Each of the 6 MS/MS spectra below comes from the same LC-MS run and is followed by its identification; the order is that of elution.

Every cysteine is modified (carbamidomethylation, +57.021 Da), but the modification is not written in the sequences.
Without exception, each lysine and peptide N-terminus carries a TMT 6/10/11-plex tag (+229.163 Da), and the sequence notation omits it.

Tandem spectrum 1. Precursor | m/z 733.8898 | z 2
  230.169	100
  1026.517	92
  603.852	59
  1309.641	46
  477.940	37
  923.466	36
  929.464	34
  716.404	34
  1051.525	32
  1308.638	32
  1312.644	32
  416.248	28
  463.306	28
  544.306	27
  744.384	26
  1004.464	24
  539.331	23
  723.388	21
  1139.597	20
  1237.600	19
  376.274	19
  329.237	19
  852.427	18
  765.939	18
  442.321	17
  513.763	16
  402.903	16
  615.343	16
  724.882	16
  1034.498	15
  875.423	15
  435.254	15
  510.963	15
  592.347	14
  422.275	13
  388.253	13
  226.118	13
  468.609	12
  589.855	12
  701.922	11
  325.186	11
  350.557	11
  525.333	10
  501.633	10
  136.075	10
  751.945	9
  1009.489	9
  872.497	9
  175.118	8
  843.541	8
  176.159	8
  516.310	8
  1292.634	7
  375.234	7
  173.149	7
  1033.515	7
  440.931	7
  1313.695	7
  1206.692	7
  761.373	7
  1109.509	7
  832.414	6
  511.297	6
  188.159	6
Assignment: WQAEMESK
Probability: 99%
Alternative assignments: none
Precursor mass error: +0.6 ppm; Protein match: Paralemmin-1 (PALM, A0ABI8A3Z7)
Marked peaks:
whole tag: 230.17
y6: 923.47
y7: 1051.53
b1: 416.25
y2: 463.31
b2: 544.31
b4: 744.38
b6: 1004.46
y4: 723.39
y1: 376.27
y5: 852.43
b3: 615.34
precursor-H2O++: 724.88
y7-NH3: 1034.50
b5: 875.42
y3: 592.35
a1: 388.25
a2: 516.31
y7-H2O: 1033.52

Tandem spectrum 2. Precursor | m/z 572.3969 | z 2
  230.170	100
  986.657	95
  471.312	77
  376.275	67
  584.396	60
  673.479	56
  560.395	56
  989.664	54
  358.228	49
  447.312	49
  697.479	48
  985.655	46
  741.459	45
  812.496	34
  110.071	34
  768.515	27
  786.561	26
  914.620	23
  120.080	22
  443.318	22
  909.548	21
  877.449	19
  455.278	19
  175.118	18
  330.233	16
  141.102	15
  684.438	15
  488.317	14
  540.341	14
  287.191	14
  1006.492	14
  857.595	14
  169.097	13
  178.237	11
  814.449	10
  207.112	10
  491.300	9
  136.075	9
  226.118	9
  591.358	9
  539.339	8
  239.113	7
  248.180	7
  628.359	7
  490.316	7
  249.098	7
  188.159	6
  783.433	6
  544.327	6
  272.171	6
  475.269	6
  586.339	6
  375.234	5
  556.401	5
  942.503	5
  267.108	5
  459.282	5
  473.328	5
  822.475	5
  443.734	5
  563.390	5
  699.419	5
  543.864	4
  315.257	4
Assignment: GAIILAK
Probability: 99%
Alternative assignments: none
Precursor mass error: -0.0 ppm; Protein match: Small ribosomal subunit protein uS5 (RPS2, A0ABI7WAC1)
Marked peaks:
whole tag: 230.17
b3: 471.31
y1: 376.28
b4: 584.40
y4: 673.48
y3: 560.40
b2: 358.23
y2: 447.31
b5: 697.48
b6: 768.52
y5: 786.56
a3: 443.32
a2: 330.23
b1: 287.19
y6: 857.60
a4: 556.40
precursor-H2O++: 563.39

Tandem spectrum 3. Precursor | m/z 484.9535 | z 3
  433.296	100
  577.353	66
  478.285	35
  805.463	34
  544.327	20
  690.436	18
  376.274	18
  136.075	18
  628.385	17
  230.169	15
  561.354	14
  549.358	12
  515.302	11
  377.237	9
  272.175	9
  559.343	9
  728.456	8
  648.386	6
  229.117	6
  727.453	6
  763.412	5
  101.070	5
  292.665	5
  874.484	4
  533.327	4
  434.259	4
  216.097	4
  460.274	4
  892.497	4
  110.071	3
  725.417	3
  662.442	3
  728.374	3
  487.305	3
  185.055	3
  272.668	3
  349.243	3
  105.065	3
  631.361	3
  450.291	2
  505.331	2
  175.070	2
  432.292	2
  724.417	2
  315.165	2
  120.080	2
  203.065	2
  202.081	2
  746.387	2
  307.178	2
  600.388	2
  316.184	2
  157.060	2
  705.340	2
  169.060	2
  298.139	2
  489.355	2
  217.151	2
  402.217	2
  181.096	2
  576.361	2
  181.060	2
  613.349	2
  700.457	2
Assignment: FTVLDSQGK
Probability: 99%
Alternative assignments: none
Precursor mass error: -0.2 ppm; Protein match: UDP-glucose glycoprotein glucosyltransferase 1 (UGGT1, A0ABI7YAP5)
Marked peaks:
y2: 433.30
b3: 577.35
b2: 478.29
b5: 805.46
y3-NH3: 544.33
b4: 690.44
y1: 376.27
whole tag: 230.17
y3: 561.35
a3: 549.36
b1: 377.24
b3-H2O: 559.34
y4: 648.39
LD internal: 229.12
y5: 763.41
Q immonium: 101.07
b6-H2O: 874.48
SQ internal: 216.10
b2-H2O: 460.27
b6: 892.50
a4: 662.44
DS-H2O internal: 185.06
y3-NH3++: 272.67
a1: 349.24
y4-NH3: 631.36
a2: 450.29
DS-CO internal: 175.07
F immonium: 120.08
DS internal: 203.07
y5-NH3: 746.39
y4-NH3++: 316.18
y2++: 217.15

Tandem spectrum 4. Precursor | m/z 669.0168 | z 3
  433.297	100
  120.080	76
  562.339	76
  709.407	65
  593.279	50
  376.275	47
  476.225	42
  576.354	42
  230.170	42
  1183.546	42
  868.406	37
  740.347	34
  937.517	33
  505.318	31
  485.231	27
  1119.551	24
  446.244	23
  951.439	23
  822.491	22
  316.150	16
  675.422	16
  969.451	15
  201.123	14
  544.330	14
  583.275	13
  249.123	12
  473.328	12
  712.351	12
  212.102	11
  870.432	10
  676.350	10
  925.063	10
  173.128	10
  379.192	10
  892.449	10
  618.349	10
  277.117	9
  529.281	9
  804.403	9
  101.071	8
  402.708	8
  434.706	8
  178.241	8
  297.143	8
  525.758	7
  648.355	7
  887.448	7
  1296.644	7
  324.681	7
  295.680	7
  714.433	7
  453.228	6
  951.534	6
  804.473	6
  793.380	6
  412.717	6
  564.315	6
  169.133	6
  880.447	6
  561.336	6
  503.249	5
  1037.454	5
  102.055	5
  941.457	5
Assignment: TDM(ox)FQTVDLFEGK
Probability: 99%
Alternative assignments: none
Precursor mass error: +0.3 ppm; Protein match: Transgelin (TAGLN, A0ABI8ADB1)
Marked peaks:
y2: 433.30
F immonium: 120.08
y3: 562.34
y4: 709.41
b3: 593.28
y1: 376.28
whole tag: 230.17
b8: 1183.55
b5: 868.41
b4: 740.35
y6: 937.52
b8-CH4SO: 1119.55
b2: 446.24
b6-H2O: 951.44
y5: 822.49
TVD internal: 316.15
b6: 969.45
TV internal: 201.12
y3-H2O: 544.33
FE-CO internal: 249.12
a4: 712.35
b4-CH4SO: 676.35
TV-CO internal: 173.13
FE internal: 277.12
b3-CH4SO: 529.28
b5-CH4SO: 804.40
Q immonium: 101.07
b9: 1296.64
y5-H2O: 804.47
E immonium: 102.06
a6: 941.46

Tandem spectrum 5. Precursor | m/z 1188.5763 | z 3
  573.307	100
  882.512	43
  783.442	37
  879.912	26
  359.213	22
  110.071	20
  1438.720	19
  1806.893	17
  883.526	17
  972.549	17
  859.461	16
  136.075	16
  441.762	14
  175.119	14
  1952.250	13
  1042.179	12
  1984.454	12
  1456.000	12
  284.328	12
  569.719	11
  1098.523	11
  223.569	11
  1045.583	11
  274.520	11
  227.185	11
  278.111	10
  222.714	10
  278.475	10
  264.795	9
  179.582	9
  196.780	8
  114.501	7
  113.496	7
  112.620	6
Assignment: EVDPLVYNMSHEDPGNVSYSEIGGLSEQIR
Probability: 90%
Alternative assignments: none
Precursor mass error: -0.5 ppm; Protein match: AAA+ ATPase domain-containing protein (PSMC6, A0ABI7WR53)
Marked peaks:
b3: 573.31
b6: 882.51
b5: 783.44
b13++: 879.91
b1: 359.21
H immonium: 110.07
y13: 1438.72
y9: 972.55
y8: 859.46
Y immonium: 136.08
y1: 175.12
b7: 1045.58
YN internal: 278.11

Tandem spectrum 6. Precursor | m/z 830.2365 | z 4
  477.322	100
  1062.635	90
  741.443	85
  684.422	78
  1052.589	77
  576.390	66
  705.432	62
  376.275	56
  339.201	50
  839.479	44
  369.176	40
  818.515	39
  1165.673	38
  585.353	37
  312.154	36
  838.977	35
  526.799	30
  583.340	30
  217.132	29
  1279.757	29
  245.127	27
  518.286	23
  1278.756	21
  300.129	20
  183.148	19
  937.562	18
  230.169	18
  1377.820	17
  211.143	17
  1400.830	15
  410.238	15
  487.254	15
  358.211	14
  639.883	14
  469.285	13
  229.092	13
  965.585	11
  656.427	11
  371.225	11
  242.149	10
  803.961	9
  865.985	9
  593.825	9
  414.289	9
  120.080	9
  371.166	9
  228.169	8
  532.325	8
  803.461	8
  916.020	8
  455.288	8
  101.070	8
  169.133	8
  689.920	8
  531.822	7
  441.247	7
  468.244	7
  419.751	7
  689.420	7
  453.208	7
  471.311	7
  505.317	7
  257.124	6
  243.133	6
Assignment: ALGNVGPVDLLVNNAAVAPLQPFLEVTK
Probability: 99%
Alternative assignments: none
Precursor mass error: +0.1 ppm
Marked peaks:
y2: 477.32
y7: 1062.64
b6: 741.44
b5: 684.42
b9: 1052.59
y3: 576.39
y4: 705.43
y1: 376.28
PLQ internal: 339.20
GPVD internal: 369.18
y5: 818.52
b10: 1165.67
b4: 585.35
PVD internal: 312.15
PF-CO internal: 217.13
b11 M+1: 1279.76
PF internal: 245.13
b11: 1278.76
NNA internal: 300.13
PL-CO internal: 183.15
b8: 937.56
whole tag: 230.17
b12: 1377.82
PL internal: 211.14
y10: 1400.83
APLQ internal: 410.24
PFLE internal: 487.25
PFL internal: 358.21
NN internal: 229.09
y6: 965.59
a5: 656.43
LQ internal: 242.15
b2: 414.29
F immonium: 120.08
NNAA internal: 371.17
y7++ M+1: 532.33
Q immonium: 101.07
y7++: 531.82
LVNN internal: 441.25
b3: 471.31
NAA internal: 257.12
LE internal: 243.13

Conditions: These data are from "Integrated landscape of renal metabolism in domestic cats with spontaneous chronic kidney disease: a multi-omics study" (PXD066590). This sample is of Felis catus origin. Sample conditions: material: kidney cortex. Enzyme used for proteolysis: trypsin. Recorded on Orbitrap Fusion Lumos.